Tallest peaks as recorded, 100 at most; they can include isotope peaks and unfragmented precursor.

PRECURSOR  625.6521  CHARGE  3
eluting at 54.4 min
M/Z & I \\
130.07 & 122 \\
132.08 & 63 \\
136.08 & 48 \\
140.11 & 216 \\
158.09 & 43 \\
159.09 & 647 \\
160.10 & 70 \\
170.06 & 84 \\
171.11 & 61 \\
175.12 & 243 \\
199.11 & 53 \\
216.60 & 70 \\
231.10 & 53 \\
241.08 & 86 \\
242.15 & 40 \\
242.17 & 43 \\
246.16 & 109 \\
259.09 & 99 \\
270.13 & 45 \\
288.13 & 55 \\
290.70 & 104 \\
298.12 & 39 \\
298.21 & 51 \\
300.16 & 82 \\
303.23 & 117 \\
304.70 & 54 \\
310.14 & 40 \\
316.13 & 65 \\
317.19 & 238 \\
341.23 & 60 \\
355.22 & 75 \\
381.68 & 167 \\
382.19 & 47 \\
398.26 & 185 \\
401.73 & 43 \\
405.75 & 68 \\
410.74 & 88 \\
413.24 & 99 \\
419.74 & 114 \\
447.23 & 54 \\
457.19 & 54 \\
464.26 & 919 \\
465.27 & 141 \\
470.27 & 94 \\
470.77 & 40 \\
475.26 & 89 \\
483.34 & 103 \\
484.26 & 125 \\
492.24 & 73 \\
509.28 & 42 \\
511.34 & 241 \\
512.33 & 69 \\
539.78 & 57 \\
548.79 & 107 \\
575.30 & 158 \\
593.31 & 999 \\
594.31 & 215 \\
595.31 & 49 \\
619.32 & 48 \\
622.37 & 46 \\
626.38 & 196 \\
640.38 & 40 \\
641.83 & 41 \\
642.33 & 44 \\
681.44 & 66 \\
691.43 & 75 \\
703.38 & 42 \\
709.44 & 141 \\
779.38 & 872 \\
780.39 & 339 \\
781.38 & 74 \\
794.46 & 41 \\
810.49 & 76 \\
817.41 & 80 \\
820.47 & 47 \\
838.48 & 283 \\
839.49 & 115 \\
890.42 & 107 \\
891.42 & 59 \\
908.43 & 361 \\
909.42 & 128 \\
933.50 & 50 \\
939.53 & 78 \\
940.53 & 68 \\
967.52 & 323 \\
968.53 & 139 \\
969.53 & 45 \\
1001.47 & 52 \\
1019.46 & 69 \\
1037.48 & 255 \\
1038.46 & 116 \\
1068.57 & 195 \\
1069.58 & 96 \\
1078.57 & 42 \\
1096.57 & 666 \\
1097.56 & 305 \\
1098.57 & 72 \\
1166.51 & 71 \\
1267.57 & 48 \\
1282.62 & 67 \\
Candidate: GK[Propionyl]RLPTEEEWEFAAR - 90%
Molecular formula: C84H127N23O26; Calculated mass: 1873.9323 Da; Taxon: Homo sapiens; Residues whose order the peaks leave open: G1-K2
Fragment matches: 158.09 (y_1-NH3), 159.09 (imm. W), 160.10 (imm. W+i), 171.11 (internal PT-CO), 175.12 (y_1), 199.11 (internal PT), 231.10 (internal TE), 241.08 (internal EE-H2O), 242.15 (b_2), 246.16 (y_2), 259.09 (internal EE), 288.13 (internal EW-CO), 298.12 (internal EW-H2O), 304.70 (b_5²⁺), 316.13 (internal EW), 317.19 (y_3), 355.22 (b_6²⁺), 381.68 (y_6-NH3²⁺), 382.19 (y_6-NH3²⁺+i), 398.26 (b_3), 410.74 (b_7-H2O²⁺), 419.74 (b_7²⁺), 447.23 (y_4-NH3), 457.19 (internal PTEE), 464.26 (y_4), 465.27 (y_4+i), 475.26 (b_8-H2O²⁺), 483.34 (a_4), 484.26 (b_8²⁺), 511.34 (b_4), 539.78 (b_9-H2O²⁺), 548.79 (b_9²⁺), 575.30 (y_5-H2O), 593.31 (y_5), 594.31 (y_5+i), 595.31 (y_5+2i), 641.83 (b_10²⁺), 642.33 (b_10²⁺+i), 681.44 (a_6), 691.43 (b_6-H2O), 709.44 (b_6), 779.38 (y_6), 780.39 (y_6+i), 810.49 (a_7), 817.41 (y_13²⁺), 820.47 (b_7-H2O), 838.48 (b_7), 839.49 (b_7+i), 890.42 (y_7-H2O), 891.42 (y_7-H2O+i), 908.43 (y_7), 939.53 (a_8), 940.53 (a_8+i), 967.52 (b_8), 968.53 (b_8+i), 969.53 (b_8+2i), 1019.46 (y_8-H2O), 1037.48 (y_8), 1068.57 (a_9), 1069.58 (a_9+i), 1096.57 (b_9), 1097.56 (b_9+i), 1098.57 (b_9+2i), 1166.51 (y_9), 1267.57 (y_10)

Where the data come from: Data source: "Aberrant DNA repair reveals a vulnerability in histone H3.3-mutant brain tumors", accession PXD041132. Sample origin: Homo sapiens. Sample conditions: strain: U2OS; material: cells (histone gel bands from total extract). Enzymatic digestion was performed using trypsin. The fragmentation method was HCD, and the measurements were made on Q Exactive HF.